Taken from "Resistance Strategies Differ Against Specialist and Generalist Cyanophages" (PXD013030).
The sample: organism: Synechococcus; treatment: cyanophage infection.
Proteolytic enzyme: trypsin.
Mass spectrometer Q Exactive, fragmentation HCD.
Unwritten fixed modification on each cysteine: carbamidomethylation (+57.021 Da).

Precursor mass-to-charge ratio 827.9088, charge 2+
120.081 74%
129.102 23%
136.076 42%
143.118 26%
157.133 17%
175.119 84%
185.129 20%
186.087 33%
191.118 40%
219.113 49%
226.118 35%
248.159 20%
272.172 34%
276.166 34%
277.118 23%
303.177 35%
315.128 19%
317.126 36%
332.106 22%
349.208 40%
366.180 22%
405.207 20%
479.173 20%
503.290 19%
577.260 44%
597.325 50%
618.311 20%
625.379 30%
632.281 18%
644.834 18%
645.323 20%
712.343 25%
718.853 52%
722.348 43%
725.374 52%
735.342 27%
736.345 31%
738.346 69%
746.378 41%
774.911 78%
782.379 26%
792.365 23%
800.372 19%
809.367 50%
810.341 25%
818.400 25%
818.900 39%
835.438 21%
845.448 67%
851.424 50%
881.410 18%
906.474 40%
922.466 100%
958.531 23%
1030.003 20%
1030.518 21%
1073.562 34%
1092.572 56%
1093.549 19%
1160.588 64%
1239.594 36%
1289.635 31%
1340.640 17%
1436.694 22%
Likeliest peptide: AFFESDIVQDEAKR (0.99)
Elemental formula: C73H111N19O25; Calculated mass: 1653.7999 Da; Mass error: +1.9 ppm; Share of listed intensity explained: 34%; Bonds covered: 10 of 13; Measured neutral mass: 1653.803 Da; Order not fixed by the main ion series: A1-F2, E11-K13
Fragment annotation: {"175.119": "y1+", "503.290": "y4+", "618.311": "y5+", "746.378": "y6+", "845.448": "y7+", "958.531": "y8+", "1073.562": "y9+", "1160.588": "y10+", "1289.635": "y11+", "645.323": "y11++", "1436.694": "y12+", "718.853": "y12++", "219.113": "b2+", "366.180": "b3+", "792.365": "b7-H2O+", "191.118": "a2+", "818.900": "precursor-H2O++", "332.106": "internal-ESD", "479.173": "internal-FESD", "120.081": "immonium F"}